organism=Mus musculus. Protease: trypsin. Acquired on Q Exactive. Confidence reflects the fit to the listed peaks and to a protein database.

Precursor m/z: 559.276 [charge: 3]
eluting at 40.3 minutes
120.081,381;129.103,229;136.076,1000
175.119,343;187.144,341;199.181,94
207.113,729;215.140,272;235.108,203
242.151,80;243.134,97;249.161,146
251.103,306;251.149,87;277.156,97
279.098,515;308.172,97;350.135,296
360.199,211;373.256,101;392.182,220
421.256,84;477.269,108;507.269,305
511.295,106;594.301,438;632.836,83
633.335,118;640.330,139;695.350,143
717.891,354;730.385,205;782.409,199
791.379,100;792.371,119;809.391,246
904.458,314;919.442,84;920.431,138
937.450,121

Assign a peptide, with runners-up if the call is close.
  AYDYLIQNTSFANR (prob. 0.99)

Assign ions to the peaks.
136.076: Y immonium; 207.113: a2; 279.098: int. YD; 594.301: y5; 120.081: F immonium; 175.119: y1; 251.103: int. YD-CO; 507.269: y4; 350.135: b3; 809.391: y7; 392.182: int. DYL; 360.199: y3; 235.108: b2; 249.161: int. YL-CO; 695.350: y6; 920.431: y8-NH3; 937.450: y8; 792.371: y7-NH3; 791.379: y7-H2O; 277.156: int. YL; 919.442: y8-H2O; 242.151: int. IQ

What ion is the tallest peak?
At m/z 136.076: Y immonium, corresponding to the immonium ion of tyrosine.

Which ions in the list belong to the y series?
y1, y3, y4, y5, y6, y7 and y8.

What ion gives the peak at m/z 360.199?
m/z 360.199 = y3; the last 3 residues (ANR), charge 1+.

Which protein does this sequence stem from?
Tripeptidyl-peptidase 2 (Tpp2, Q64514), residues 507 to 520.